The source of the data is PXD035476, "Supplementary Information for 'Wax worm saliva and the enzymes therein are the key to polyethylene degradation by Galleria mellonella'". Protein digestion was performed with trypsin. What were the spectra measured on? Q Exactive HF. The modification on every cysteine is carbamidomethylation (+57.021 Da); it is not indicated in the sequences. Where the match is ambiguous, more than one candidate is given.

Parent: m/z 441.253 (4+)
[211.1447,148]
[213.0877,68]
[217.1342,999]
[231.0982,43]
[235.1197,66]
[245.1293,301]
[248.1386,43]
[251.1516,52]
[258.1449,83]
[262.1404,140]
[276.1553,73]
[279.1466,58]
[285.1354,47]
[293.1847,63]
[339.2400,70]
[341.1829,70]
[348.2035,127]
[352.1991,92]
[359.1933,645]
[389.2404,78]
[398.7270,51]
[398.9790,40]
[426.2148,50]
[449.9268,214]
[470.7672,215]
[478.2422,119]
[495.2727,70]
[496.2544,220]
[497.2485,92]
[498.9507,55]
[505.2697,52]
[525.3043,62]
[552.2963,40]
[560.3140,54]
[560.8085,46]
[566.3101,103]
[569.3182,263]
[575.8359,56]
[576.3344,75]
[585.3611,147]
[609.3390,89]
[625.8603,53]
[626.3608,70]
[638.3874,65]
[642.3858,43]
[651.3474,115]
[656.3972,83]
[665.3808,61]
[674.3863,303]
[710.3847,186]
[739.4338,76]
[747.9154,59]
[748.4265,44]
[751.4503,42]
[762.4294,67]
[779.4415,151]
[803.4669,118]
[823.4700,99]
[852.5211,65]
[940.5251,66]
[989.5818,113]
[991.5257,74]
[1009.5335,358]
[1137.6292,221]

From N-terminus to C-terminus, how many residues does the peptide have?
It contains 16 residues.

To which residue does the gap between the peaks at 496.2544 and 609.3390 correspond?
The gap is 113.0846, which matches leucine or isoleucine (L/I), residue mass 113.0841.

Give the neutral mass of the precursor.
Take the m/z, subtract 1.00728, multiply what remains by 4, and you get 1760.983 Da.

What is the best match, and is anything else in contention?
GLPFPIKGEITIHPDK (near certain, 99%)

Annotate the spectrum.
internal LP 211.14, internal PD 213.09, internal PF-CO 217.13, internal HP 235.12, internal PF 245.13, internal IH 251.15, y2 262.14, internal PIK 339.24, y3-H2O 341.18, internal IHP 348.20, internal TIH 352.20, y3 359.19, y14++++ 398.73, y14++++ isotope 398.98, y12+++ 449.93, y4-H2O 478.24, y4 496.25, y13+++ 498.95, y9++ 505.27, internal PIKGE 525.30, y10-H2O++ 560.31, y10-NH3++ 560.81, y10++ 569.32, y5 609.34, y11++ 625.86, y11++ isotope 626.36, internal PIKGEI 638.39, y12-H2O++ 665.38, y12++ 674.39, y6 710.38, y13++ 747.92, y7 823.47, y9-H2O 991.53, y9 1009.53, y10 1137.63
Probable co-eluting peptide: GLPIHFAPVIEK [z=3] - y2 276.16, y3 389.24, y5 585.36, y6 656.40, y7 803.47, y8 940.53